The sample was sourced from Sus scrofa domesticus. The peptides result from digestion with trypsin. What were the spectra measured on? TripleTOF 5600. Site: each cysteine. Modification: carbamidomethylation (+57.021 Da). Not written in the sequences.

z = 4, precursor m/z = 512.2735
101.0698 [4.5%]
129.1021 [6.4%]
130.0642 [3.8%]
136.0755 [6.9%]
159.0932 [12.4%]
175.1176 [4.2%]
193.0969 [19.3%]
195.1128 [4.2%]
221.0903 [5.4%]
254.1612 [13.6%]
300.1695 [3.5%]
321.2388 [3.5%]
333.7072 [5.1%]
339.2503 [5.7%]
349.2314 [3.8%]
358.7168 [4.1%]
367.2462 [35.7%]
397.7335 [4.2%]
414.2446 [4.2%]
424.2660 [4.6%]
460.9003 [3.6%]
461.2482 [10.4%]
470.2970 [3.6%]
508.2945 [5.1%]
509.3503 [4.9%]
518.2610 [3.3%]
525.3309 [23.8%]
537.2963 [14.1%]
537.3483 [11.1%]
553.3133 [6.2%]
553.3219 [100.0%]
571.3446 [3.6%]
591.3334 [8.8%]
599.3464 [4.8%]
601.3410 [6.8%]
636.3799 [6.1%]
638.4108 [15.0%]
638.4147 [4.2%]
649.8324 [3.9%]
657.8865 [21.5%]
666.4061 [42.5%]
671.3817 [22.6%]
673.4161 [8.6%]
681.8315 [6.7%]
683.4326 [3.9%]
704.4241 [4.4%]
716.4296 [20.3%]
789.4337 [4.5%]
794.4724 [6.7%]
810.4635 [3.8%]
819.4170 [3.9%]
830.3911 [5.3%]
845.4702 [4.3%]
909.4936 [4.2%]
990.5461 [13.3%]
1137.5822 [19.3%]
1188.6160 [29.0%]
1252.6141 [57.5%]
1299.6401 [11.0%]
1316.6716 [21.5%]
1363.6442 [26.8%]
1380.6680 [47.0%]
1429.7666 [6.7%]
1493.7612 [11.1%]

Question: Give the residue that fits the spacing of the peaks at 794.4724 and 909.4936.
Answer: The match is aspartate (D): gap 115.0212, residue mass 115.0269.

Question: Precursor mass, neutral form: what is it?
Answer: By the relation M = (m/z − 1.00728) × 4, M is 2045.065 Da.

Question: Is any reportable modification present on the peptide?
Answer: Yes; oxidation on M8.

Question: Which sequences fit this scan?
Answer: RPLWLQDM(ox)YRPLNATR [near certain, 99%]

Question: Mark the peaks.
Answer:
101.0698,immonium Q
136.0755,immonium Y
159.0932,immonium W
175.1176,y1
254.1612,b2
300.1695,int LW
333.7072,b5^2
339.2503,a3
349.2314,b3-18
367.2462,b3
397.7335,b6^2
414.2446,y7^2
460.9003,y11^3
461.2482,y4
525.3309,a4
553.3219,b4
638.4147,a5
666.4061,b5
671.3817,y6
681.8315,y11-18^2
794.4724,b6
810.4635,y7-17
909.4936,b7
990.5461,y8
1137.5822,y9
1188.6160,y10-64
1252.6141,y10
1316.6716,y11-64
1363.6442,y11-17
1380.6680,y11
1493.7612,y12

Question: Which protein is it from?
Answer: Leucine-rich repeat-containing protein 37A (A0A480VF63), residues 2074 to 2089 (other genes whose proteins hold it: 15).

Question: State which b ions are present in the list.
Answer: b2, b3, b4, b5, b6 and b7.

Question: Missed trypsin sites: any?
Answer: Zero.